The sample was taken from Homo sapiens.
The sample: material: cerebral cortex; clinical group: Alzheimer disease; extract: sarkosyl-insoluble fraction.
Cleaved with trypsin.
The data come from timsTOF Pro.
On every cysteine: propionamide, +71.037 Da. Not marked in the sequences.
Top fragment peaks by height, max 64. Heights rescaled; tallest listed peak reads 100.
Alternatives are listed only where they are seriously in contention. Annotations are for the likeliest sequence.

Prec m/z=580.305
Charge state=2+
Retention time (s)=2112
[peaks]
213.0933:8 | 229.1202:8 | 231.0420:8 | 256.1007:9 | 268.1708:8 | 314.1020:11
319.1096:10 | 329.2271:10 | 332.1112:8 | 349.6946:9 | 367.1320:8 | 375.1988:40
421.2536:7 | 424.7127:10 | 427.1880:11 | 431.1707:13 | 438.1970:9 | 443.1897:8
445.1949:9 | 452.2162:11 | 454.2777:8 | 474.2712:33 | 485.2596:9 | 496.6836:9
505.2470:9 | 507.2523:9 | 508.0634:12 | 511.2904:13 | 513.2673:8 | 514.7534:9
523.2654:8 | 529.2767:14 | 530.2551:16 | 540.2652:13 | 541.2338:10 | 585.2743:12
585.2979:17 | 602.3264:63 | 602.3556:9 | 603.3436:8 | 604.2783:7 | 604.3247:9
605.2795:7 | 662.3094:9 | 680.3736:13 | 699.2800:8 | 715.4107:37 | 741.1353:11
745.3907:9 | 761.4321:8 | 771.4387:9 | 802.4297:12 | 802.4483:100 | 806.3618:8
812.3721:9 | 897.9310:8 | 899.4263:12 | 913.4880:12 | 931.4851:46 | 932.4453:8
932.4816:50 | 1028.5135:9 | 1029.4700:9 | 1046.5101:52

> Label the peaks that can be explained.
229.1202 b2; 332.1112 internal DES; 349.6946 y6-NH3++; 375.1988 y3; 427.1880 b4-H2O; 445.1949 b4; 474.2712 y4; 514.7534 y9-H2O++; 540.2652 b5-H2O; 585.2979 y5-NH3; 602.3264 y5; 715.4107 y6; 802.4483 y7; 913.4880 y8-H2O; 931.4851 y8; 932.4816 y8 13C; 1028.5135 y9-H2O; 1029.4700 y9-NH3; 1046.5101 y9

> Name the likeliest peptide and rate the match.
LDESLQVAER
Confidence: very high, 99%